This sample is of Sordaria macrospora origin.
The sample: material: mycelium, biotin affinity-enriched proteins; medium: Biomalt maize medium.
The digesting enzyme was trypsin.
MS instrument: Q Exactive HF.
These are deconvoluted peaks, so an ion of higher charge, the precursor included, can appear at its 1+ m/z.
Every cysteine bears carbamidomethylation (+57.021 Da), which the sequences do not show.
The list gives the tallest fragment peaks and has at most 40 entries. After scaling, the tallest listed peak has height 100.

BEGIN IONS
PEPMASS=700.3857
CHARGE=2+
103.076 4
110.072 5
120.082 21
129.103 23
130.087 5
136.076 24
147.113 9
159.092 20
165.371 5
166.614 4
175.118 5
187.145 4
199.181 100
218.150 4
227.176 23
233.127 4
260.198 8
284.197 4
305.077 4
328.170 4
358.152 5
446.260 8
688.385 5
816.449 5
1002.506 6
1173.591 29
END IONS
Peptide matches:
* LIGNWQLEGELK (almost certain, 99%)
Modifications: none
Calculated mass: 1398.7507 Da
Precursor mass error: +4.4 ppm
Cleavages seen: 7 of 11
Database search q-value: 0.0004
From protein: BCAS2 protein (SMACR_03234, A0A8S8ZWN6)
Protein positions: 147-158
Species: Sordaria macrospora
Identified fragments:
ion	m/z
y1+	147.113
y2+	260.198
y4+	446.260
y6+	688.385
y7+	816.449
y10+	1173.591
b2+	227.176
b3+	284.197
y1-H2O+	129.103
y1-NH3+	130.087
a2+	199.181
int(GNW)	358.152
imm(W)	159.092